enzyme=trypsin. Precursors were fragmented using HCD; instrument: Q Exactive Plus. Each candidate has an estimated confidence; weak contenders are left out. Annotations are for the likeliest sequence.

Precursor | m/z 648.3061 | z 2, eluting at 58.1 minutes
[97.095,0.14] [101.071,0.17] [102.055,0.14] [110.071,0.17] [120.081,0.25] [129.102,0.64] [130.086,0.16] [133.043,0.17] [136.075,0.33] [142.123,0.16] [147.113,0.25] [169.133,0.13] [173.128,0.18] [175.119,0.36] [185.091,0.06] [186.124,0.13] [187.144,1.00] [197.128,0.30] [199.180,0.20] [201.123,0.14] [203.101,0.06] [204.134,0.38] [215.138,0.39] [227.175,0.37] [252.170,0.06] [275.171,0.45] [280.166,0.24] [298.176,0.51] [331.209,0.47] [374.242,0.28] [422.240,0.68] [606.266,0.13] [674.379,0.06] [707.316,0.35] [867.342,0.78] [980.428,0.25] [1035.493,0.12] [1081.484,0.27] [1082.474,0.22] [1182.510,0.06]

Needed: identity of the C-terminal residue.
Arginine, symbol R.

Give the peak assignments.
175.119 (y1 +R); 331.209 (y3 +GV); 606.266 (y5 +C[Carbamidomethyl]D); 707.316 (y6 +T); 867.342 (y7 +C[Carbamidomethyl]); 980.428 (y8 +I); 1081.484 (y9 +T); 1182.510 (y10 +T); 215.138 (b2 +IT); 197.128 (b2-H2O); 298.176 (b3-H2O); 187.144 (a2); 185.091 (internal TT-H2O); 203.101 (internal TT); 133.043 (immonium C(cam))

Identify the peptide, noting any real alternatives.
ITTIC[Carbamidomethyl]TC[Carbamidomethyl]DGVR, probability 99%